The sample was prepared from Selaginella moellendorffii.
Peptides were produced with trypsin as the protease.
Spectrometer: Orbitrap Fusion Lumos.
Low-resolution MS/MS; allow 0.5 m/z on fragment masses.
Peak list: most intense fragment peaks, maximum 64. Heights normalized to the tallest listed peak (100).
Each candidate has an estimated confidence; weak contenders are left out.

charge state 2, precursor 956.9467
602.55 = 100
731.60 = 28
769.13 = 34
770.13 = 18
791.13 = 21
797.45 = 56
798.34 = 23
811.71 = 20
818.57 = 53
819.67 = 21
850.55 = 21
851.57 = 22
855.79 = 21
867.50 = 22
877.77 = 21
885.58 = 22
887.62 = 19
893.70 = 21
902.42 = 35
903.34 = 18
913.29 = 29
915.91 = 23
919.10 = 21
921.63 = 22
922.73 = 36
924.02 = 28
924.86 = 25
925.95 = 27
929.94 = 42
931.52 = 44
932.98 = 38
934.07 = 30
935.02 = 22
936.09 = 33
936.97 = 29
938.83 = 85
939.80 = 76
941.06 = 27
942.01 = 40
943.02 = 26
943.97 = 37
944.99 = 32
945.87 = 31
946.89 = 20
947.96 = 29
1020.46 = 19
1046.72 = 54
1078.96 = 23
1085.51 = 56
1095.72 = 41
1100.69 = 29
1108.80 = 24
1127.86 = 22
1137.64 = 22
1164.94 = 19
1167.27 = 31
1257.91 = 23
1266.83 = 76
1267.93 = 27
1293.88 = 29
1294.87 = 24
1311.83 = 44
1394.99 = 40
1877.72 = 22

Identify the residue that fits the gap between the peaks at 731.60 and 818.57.
gap=86.97; residue=serine (S); residue mass=87.03

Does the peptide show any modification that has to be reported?
Nope.

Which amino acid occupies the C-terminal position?
Arginine, i.e. R.

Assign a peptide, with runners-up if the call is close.
SGFQVQGYDISEPAMQR (confidence 99%)

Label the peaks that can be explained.
602.55 y5, 731.60 y6, 818.57 y7, 931.52 y8, 1046.72 y9, 1266.83 y11, 1394.99 y12, 811.71 y14^2, 867.50 b8, 1095.72 b10, 1311.83 b12, 850.55 b8-17, 1293.88 b12-18, 947.96 precursor-18^2, 819.67 y7 13C, 1267.93 y11 13C, 1294.87 b12-18 13C

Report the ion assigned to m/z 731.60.
For m/z 731.60, the assignment is y6: the last 6 residues (EPAMQR), charge 1+.